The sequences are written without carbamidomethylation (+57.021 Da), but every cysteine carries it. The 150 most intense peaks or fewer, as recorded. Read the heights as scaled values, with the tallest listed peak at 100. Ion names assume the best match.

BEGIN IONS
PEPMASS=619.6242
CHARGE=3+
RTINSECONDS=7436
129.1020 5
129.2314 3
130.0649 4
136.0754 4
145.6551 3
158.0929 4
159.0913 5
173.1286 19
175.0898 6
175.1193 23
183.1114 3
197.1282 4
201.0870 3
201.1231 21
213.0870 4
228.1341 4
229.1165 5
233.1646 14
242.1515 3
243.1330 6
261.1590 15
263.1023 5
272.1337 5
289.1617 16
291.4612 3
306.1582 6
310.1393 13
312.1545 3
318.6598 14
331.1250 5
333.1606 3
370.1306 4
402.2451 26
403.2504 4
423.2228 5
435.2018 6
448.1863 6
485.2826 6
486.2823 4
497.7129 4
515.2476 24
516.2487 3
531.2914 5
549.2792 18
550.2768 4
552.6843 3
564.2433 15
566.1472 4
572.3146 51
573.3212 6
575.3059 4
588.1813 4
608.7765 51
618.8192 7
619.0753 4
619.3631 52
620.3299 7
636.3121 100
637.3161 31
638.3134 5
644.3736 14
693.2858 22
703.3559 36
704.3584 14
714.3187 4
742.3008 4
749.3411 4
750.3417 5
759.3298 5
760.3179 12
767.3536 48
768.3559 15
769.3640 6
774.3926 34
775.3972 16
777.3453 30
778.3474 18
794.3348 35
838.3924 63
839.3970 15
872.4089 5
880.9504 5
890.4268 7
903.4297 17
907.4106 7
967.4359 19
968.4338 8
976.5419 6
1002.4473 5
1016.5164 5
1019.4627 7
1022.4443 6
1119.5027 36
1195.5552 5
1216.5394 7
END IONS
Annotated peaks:
y1 +R 175.1193
y2 +N 289.1617
y3 +L 402.2451
y4 +M[+15.9949] 549.2792
y5 +S 636.3121
y5^2 318.6598
y6 +M 767.3536
y7 +A 838.3924
y8 +E 967.4359
y10 +DL 1195.5552
b2 +LS 201.1231
b5 +ENA 515.2476
b7 +FD 777.3453
b8 +L 890.4268
b9 +E 1019.4627
y1-NH3 158.0929
y2-NH3 272.1337
y4-CH4SO 485.2826
y5-CH4SO 572.3146
y6-CH4SO 703.3559
y6-H2O 749.3411
y7-CH4SO 774.3926
y8-CH4SO 903.4297
y9-CH4SO 1016.5164
b2-H2O 183.1114
b3-H2O 312.1545
b7-H2O 759.3298
b7-NH3 760.3179
b8-H2O 872.4089
b9-NH3 1002.4473
a2 173.1286
int EA 201.0870
int LN 228.1341
int DL 229.1165
int LE 243.1330
int FD 263.1023
int SEN 331.1250
y3 13C 403.2504
y4-CH4SO 13C 486.2823
b5 13C 516.2487
y5-CH4SO 13C 573.3212
y5 13C 637.3161
y5 13C2 638.3134
y6-CH4SO 13C 704.3584
y6 13C 768.3559
y6 13C2 769.3640
y7-CH4SO 13C 775.3972
b7 13C 778.3474
y7 13C 839.3970
y8 13C 968.4338
Candidate sequences:
1) LSENAFDLEAMSM[+15.9949]LNR [99%]
Molecular formula: C77H125N21O28S2
Explained intensity: 65%
Bond coverage: 12 of 15
Stretches of unproven order: L1-S2, E3-A5

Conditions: Species: Homo sapiens. Recorded for this sample: strain: HEK293T; material: cells. Protease used: trypsin. Fragmented by HCD.